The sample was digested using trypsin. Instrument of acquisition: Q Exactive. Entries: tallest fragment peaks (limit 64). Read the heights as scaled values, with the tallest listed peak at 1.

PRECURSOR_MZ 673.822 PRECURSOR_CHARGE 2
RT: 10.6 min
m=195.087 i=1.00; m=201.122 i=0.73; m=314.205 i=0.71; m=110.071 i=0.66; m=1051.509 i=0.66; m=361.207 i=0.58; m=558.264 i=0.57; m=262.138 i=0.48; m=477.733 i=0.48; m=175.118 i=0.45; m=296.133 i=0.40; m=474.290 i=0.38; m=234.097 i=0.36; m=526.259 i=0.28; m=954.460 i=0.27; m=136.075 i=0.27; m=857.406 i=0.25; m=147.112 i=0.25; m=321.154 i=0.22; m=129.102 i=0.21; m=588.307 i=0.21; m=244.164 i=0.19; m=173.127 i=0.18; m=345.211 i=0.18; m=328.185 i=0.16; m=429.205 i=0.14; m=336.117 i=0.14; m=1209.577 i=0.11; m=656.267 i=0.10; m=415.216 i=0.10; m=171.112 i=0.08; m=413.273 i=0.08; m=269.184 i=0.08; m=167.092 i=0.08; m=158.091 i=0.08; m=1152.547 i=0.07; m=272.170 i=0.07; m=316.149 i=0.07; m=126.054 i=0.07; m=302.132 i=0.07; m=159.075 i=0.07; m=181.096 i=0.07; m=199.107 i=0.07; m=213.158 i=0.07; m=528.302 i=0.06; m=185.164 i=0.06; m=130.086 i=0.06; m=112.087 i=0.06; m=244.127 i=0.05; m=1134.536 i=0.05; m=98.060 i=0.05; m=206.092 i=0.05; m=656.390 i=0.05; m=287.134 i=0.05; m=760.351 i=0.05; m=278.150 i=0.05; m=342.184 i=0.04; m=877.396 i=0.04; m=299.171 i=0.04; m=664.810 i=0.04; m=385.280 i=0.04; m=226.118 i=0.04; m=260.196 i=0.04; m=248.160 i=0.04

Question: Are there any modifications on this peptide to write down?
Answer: No, there is none to report.

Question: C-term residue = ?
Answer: Arginine [R].

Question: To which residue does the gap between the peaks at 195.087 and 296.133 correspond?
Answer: A gap of 101.046 fits threonine (T), residue mass 101.048.

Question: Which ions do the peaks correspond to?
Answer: y1+ (175.118), y5+ (588.307), y7+ (760.351), y8+ (857.406), y8++ (429.205), y9+ (954.460), y9++ (477.733), y10+ (1051.509), y10++ (526.259), y11+ (1152.547), y12+ (1209.577), b2+ (195.087), b3+ (296.133), y1-NH3+ (158.091), y2-NH3+ (287.134), y11-H2O+ (1134.536), a2+ (167.092), prec-H2O++ (664.810), GT internal (159.075), TP-CO internal (171.112), TP-H2O internal (181.096), TP internal (199.107), imm H (110.071), imm R-NH3 (112.087)

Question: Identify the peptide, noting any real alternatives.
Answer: HGTPPPGDVQGER
Assignment confidence: near certain

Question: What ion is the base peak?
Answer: Peak m/z 195.087 -> b2+: the first 2 residues (HG), charge 1+.

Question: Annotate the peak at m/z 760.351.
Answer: At m/z 760.351: y7+, corresponding to the last 7 residues (GDVQGER), charge 1+.